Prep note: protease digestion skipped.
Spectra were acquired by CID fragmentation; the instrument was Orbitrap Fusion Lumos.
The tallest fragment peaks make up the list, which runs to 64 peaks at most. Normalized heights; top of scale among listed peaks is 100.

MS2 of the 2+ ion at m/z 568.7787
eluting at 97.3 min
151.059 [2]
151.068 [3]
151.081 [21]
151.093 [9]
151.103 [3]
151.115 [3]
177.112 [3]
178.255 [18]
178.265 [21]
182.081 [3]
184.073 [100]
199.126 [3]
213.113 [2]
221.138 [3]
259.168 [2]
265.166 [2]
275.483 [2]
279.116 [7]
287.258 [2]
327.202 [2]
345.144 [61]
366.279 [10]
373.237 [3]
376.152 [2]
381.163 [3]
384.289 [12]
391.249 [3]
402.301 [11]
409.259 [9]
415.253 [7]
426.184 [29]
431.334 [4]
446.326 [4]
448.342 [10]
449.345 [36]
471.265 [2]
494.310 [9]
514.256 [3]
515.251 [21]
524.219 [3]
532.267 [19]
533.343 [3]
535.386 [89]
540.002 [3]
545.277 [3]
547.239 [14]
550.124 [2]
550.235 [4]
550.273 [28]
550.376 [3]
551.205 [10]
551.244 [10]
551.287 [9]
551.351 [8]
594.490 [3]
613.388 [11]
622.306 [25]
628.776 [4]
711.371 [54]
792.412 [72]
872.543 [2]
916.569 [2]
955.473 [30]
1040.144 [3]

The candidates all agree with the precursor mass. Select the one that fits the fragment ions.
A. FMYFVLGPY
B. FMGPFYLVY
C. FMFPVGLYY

(C)
Ion types: b and y; matched: 3 for A, 3 for B and 9 for C.

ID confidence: 99%
Identified fragments: 182.081 is y1+; 279.116 is b2+; 345.144 is y2+; 426.184 is b3+; 515.251 is y4+; 622.306 is b5+; 711.371 is y6+; 792.412 is b7+; 955.473 is b8+